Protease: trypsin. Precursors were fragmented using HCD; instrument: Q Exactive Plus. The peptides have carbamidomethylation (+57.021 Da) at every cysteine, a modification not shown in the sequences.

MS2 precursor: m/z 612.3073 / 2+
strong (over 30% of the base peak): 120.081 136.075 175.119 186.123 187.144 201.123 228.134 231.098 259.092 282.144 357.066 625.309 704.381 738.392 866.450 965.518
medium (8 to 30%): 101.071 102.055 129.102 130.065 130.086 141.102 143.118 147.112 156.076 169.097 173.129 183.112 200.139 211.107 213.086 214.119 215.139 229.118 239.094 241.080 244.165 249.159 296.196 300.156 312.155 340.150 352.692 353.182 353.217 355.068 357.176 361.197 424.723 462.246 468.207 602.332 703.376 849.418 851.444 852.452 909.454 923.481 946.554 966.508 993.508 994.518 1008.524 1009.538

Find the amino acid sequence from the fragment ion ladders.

Precursor m/z 612.3073, charge 2+, neutral mass 1222.600 Da.

From a start of water plus a proton (19.018), the y ions read from the C-terminal end:
y1 175.119: +156.101 = R
y2 361.197: +186.078 = W
y3 462.246: +101.049 = T
y4 625.309: +163.063 = Y
y5 738.392: +113.083 = L/I
y6 866.450: +128.058 = Q
y7 965.518: +99.068 = V
Last y -> MH+ (whole peptide): 258.09 = maybe E + E

These singly charged ions give only part of the sequence: [258.09]VQLYTWR. L = Leu or Ile.

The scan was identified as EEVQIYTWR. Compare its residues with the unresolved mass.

258.09 Da is EE, whose residues add up to 258.085.
The peptide's calculated mass is 1222.598 Da.

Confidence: 0.99
Ion assignments: y_1 (175.119), y_2 (361.197), y_3 (462.246), y_4 (625.309), y_5 (738.392), y_6 (866.450), y_7 (965.518), b_2 (259.092), y_6-17 (849.418), y_6-18^2 (424.723), b_2-18 (241.080), b_3-18 (340.150), b_4-18 (468.207), a_1 (102.055), a_2 (231.098), internal VQ-28 (200.139), internal EV-28 (201.123), internal EV-18 (211.107), internal VQ (228.134), internal EV (229.118), internal EVQ (357.176), Q immonium (101.071), Y immonium (136.075)